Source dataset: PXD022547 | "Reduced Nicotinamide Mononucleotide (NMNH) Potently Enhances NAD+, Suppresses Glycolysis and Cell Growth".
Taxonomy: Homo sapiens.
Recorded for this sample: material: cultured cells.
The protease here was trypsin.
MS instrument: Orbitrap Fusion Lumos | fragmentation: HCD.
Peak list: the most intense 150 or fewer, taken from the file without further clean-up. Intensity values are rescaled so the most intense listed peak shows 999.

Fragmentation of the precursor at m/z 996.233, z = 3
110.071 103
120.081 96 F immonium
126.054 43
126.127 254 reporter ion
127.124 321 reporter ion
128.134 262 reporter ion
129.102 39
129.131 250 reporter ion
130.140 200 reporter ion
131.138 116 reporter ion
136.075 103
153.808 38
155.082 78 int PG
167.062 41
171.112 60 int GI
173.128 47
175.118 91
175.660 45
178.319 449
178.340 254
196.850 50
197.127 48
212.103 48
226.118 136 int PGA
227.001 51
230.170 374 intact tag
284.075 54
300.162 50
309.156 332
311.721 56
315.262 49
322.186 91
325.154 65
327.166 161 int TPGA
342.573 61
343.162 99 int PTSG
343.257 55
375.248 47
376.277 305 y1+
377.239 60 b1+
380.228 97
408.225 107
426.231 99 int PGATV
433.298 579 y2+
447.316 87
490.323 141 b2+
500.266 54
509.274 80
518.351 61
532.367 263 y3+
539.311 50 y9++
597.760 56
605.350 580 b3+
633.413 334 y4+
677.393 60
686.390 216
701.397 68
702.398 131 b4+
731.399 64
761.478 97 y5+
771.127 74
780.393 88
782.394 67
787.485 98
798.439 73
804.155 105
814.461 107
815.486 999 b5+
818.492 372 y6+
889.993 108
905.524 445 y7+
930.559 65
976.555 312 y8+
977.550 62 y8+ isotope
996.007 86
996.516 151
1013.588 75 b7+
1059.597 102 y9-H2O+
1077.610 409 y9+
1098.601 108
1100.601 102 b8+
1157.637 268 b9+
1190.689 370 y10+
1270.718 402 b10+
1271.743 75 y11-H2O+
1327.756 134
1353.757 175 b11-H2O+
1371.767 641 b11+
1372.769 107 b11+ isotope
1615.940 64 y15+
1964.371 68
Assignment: [+229.1629]-FLDPLPTSGITPGATVLTASGQTVGK[+229.1629]
Chance of being right: 0.99
Other candidates: none
Theoretical neutral mass: 2985.6792 Da
Intensity explained: 69%
Bonds covered: 20 of 25
Protein match: Iron-sulfur cluster assembly factor IBA57, mitochondrial (IBA57, Q5T440)
Precursor neutral mass: 2985.677 Da
Order taken from the database: P6-T7, P12-V16